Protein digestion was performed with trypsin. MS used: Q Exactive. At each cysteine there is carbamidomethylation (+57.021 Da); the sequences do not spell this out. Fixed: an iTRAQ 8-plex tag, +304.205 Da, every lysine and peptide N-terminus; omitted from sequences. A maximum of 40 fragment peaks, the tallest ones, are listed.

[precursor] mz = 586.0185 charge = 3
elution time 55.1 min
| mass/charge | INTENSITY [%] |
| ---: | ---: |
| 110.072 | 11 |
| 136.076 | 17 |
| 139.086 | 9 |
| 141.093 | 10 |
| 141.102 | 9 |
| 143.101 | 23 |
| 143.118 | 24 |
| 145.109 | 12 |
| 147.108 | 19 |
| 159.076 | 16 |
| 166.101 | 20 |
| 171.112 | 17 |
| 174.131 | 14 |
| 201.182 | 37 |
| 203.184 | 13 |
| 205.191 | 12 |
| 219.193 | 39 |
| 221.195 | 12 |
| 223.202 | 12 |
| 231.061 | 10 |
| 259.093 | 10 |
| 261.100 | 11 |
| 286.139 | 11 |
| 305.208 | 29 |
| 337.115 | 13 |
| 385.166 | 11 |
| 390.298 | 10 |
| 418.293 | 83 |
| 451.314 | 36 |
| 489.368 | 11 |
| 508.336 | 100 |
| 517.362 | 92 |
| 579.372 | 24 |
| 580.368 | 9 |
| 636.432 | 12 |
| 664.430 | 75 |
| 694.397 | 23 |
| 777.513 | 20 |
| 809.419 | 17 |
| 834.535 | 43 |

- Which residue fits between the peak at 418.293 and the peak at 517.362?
  Gap: 99.069 | Match: valine (V) | Residue mass: 99.068

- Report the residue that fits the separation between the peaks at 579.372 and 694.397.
  gap=115.025; residue=asparagine (N) with deamidation; residue mass=115.027

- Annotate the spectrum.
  {"y1 +K": 451.314, "y2 +G": 508.336, "y3 +A": 579.372, "y4 +N(deam)": 694.397, "y5 +D": 809.419, "b1 +L": 418.293, "b2 +V": 517.362, "b3 +F": 664.430, "b4 +L": 777.513, "b5 +G": 834.535, "a1": 390.298, "a2": 489.368, "a3": 636.432, "internal-LG-CO": 143.118, "internal-LG": 171.112, "internal-DN(deam)": 231.061, "internal-GLD": 286.139, "cleaved tag": 305.208}

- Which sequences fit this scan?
  LVFLGLDN(deam)AGK (confidence 0.99)

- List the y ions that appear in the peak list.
  y1, y2, y3, y4 and y5.

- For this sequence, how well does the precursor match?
  The m/z calculates to 586.0203, so the error is -3.1 ppm.